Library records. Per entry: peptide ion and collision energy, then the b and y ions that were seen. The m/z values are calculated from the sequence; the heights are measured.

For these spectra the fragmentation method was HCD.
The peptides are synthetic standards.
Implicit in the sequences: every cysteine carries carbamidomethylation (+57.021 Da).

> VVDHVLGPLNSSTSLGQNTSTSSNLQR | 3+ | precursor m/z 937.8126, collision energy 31
175.119,"32"[y1] 199.144,"4"[b2] 226.119,"6"[b4(2+)] 303.178,"25"[y2] 409.232,"8"[b8(2+)]
416.262,"17"[y3] 451.230,"39"[b4] 465.774,"3"[b9(2+)] 522.795,"17"[b10(2+)] 530.305,"17"[y4]
550.298,"69"[b5] 566.311,"35"[b11(2+)] 617.337,"31"[y5] 663.382,"68"[b6] 704.369,"51"[y6]
720.404,"50"[b7] 746.871,"4"[y14(2+)] 805.416,"60"[y7] 892.448,"100"[y8] 930.541,"36"[b9]
993.496,"67"[y9] 1044.584,"22"[b10] 1046.517,"4"[y20(2+)] 1054.535,"5"[b21(2+)] 1107.539,"71"[y10]
1131.616,"13"[b11] 1235.597,"19"[y11] 1292.619,"92"[y12] 1405.703,"14"[y13] 1406.727,"18"[b14]
1492.735,"24"[y14] 1519.812,"8"[b15] 1576.833,"7"[b16] 1593.783,"6"[y15] 1680.815,"4"[y16]
1704.891,"5"[b17]

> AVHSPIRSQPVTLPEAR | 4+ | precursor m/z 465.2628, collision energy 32
171.113,"3"[b2] 175.119,"11"[y1] 236.629,"42"[y4(2+)] 246.156,"34"[y2] 293.171,"1"[y5(2+)]
308.172,"19"[b3] 326.182,"3"[b9(3+)] 375.199,"20"[y3] 381.224,"1"[b7(2+)] 395.204,"12"[b4]
424.741,"2"[b8(2+)] 425.239,"5"[b12(3+)] 472.251,"100"[y4] 488.770,"70"[b9(2+)] 537.296,"9"[b10(2+)]
538.298,"2"[b15(3+)] 585.336,"8"[y5] 586.830,"14"[b11(2+)] 637.354,"9"[b12(2+)] 686.383,"27"[y6]
976.532,"10"[b9] 1172.653,"1"[b11]

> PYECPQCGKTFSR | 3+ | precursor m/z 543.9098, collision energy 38
175.119,"23"[y1] 261.123,"35"[b2] 262.151,"11"[y2] 348.195,"2"[y6(2+)] 390.166,"16"[b3]
409.219,"18"[y3] 428.211,"11"[y7(2+)] 492.240,"9"[y8(2+)] 510.267,"53"[y4] 540.766,"85"[y9(2+)]
550.197,"27"[b4] 620.782,"44"[y10(2+)] 638.362,"10"[y5] 685.303,"3"[y11(2+)] 695.383,"65"[y6]
766.835,"13"[y12(2+)] 855.414,"85"[y7] 983.473,"24"[y8] 1080.526,"100"[y9] 1240.556,"13"[y10]

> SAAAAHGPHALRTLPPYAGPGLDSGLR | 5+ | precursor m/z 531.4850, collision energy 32
159.076,"13"[b2] 175.119,"19"[y1] 216.632,"3"[y4(2+)] 230.114,"3"[b3] 274.145,"2"[y5(2+)]
288.203,"10"[y2] 301.151,"3"[b4] 332.164,"3"[b8(2+)] 345.224,"23"[y3] 407.725,"37"[y8(2+)]
432.257,"63"[y4] 436.235,"8"[y9(2+)] 484.600,"33"[b15(3+)] 492.754,"2"[b11(2+)] 509.247,"4"[b6]
516.951,"19"[b16(3+)] 547.283,"100"[y5] 566.268,"3"[b7] 571.306,"31"[b17(3+)] 594.985,"30"[b18(3+)]
613.992,"75"[b19(3+)] 646.343,"7"[b20(3+)] 660.367,"18"[y6] 664.366,"8"[y19(3+)] 665.350,"18"[b21(3+)]
677.871,"7"[b14(2+)] 717.389,"44"[y7] 726.397,"15"[b15(2+)] 757.404,"6"[y15(2+)] 814.442,"10"[y8]
856.455,"17"[b17(2+)] 871.463,"6"[y9] 891.974,"13"[b18(2+)] 920.484,"29"[b19(2+)] 997.521,"3"[b21(2+)]

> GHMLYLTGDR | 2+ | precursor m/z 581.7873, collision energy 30
175.119,"15"[y1] 195.088,"100"[b2] 326.128,"57"[b3] 347.167,"4"[y3] 439.212,"14"[b4]
448.215,"14"[y4] 553.277,"9"[y9(2+)] 561.299,"20"[y5] 602.276,"5"[b5] 715.360,"3"[b6]
724.362,"56"[y6] 837.446,"66"[y7] 968.487,"96"[y8] 988.456,"1"[b9]

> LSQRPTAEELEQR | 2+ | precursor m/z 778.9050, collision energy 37
175.119,"45"[y1] 201.123,"6"[b2] 303.178,"90"[y2] 329.182,"2"[b3] 432.220,"7"[y3]
442.235,"2"[b8(2+)] 485.283,"34"[b4] 506.757,"7"[b9(2+)] 536.767,"7"[y9(2+)] 545.304,"22"[y4]
614.818,"4"[y10(2+)] 674.347,"19"[y5] 678.847,"6"[y11(2+)] 683.383,"2"[b6] 722.363,"3"[y12(2+)]
754.421,"5"[b7] 803.389,"10"[y6] 874.427,"14"[y7] 883.463,"19"[b8] 975.474,"10"[y8]
1012.506,"45"[b9] 1072.527,"100"[y9] 1125.590,"13"[b10] 1254.632,"42"[b11] 1382.691,"6"[b12]

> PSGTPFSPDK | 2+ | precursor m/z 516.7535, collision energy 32
147.113,"10"[y1] 185.092,"33"[b2] 242.114,"12"[b3] 262.140,"7"[y2] 343.161,"22"[b4]
345.676,"5"[y6(2+)] 359.193,"58"[y3] 396.200,"1"[y7(2+)] 440.214,"1"[b5] 446.225,"26"[y4]
587.282,"2"[b6] 593.293,"6"[y5] 674.314,"2"[b7] 690.346,"90"[y6] 791.393,"8"[y7]
848.415,"48"[y8] 886.394,"3"[b9] 935.447,"100"[y9]

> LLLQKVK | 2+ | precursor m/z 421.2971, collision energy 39
147.113,"100"[y1] 227.175,"69"[b2] 246.181,"27"[y2] 374.276,"67"[y3] 502.335,"39"[y4]
615.419,"95"[y5] 728.503,"37"[y6]

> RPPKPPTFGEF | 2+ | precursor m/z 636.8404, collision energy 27
166.086,"10"[y1] 254.161,"5"[b2] 288.684,"1"[b5(2+)] 295.129,"2"[y2] 337.211,"1"[b6(2+)]
351.214,"1"[b3] 352.150,"2"[y3] 387.735,"6"[b7(2+)] 461.269,"25"[b8(2+)] 479.309,"42"[b4]
489.780,"14"[b9(2+)] 499.219,"4"[y4] 554.301,"100"[b10(2+)] 558.790,"3"[y10(2+)] 576.362,"5"[b5]
600.266,"1"[y5] 673.414,"3"[b6] 697.319,"5"[y6] 774.462,"8"[b7] 794.372,"42"[y7]
921.531,"7"[b8] 978.552,"7"[b9] 1019.520,"3"[y9] 1107.595,"6"[b10] 1116.572,"13"[y10]

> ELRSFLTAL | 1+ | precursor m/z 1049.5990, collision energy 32
399.235,"37"[b3] 486.267,"8"[b4] 633.336,"9"[b5] 746.420,"12"[b6] 807.472,"17"[y7]
847.467,"10"[b7] 918.504,"27"[b8] 920.556,"100"[y8]

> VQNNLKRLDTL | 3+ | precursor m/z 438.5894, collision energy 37
132.102,"94"[y1] 228.134,"17"[b2] 233.150,"37"[y2] 342.177,"5"[b3] 427.254,"10"[b7(2+)]
486.795,"13"[y8(2+)] 543.817,"21"[y9(2+)] 607.846,"13"[y10(2+)] 617.362,"53"[y5] 745.457,"100"[y6]
858.541,"43"[y7] 972.584,"39"[y8] 1086.627,"13"[y9]

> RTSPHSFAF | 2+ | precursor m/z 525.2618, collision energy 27
166.086,"12"[y1] 237.123,"10"[y2] 258.156,"1"[b2] 290.154,"14"[b5(2+)] 333.670,"48"[b6(2+)]
345.188,"4"[b3] 384.192,"8"[y3] 407.204,"50"[b7(2+)] 442.241,"2"[b4] 442.722,"100"[b8(2+)]
471.224,"3"[y4] 579.300,"21"[b5] 608.283,"1"[y5] 666.332,"11"[b6] 705.336,"2"[y6]
792.367,"1"[y7] 813.400,"5"[b7]